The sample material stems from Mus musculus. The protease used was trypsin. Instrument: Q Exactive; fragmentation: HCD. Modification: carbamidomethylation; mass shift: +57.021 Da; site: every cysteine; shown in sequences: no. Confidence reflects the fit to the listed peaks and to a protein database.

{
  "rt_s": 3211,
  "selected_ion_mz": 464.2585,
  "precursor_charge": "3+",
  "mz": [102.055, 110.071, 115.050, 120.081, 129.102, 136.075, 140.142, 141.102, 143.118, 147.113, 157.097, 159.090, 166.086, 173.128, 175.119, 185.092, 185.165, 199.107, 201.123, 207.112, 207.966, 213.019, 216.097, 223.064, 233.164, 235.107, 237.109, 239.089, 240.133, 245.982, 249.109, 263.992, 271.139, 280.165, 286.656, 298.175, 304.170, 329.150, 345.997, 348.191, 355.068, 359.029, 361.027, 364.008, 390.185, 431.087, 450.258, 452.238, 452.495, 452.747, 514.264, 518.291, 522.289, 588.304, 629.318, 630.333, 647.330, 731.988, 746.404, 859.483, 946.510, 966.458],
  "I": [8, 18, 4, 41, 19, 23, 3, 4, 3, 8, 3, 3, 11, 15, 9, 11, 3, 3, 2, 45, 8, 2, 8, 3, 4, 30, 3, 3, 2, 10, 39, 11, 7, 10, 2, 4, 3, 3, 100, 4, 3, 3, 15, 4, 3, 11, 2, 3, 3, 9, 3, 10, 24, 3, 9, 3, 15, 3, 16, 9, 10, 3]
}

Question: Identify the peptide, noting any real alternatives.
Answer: SFIPSLVEK(+114.04)EK
ID confidence: 0.98
Competing matches: nothing close

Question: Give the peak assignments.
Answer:
147.113	y1
518.291	y3
647.330	y4
746.404	y5
859.483	y6
946.510	y7
522.289	y8^2+
235.107	b2
348.191	b3
129.102	y1-18
629.318	y4-18
514.264	b5-18
207.112	a2
280.165	internal-IPS-18
298.175	internal-IPS
102.055	imm E
120.081	imm F

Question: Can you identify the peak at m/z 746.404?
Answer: That peak, m/z 746.404, is y5: the last 5 residues (VEKEK), charge 1+.

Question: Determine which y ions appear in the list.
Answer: y1, y3, y4, y5, y6, y7 and y8.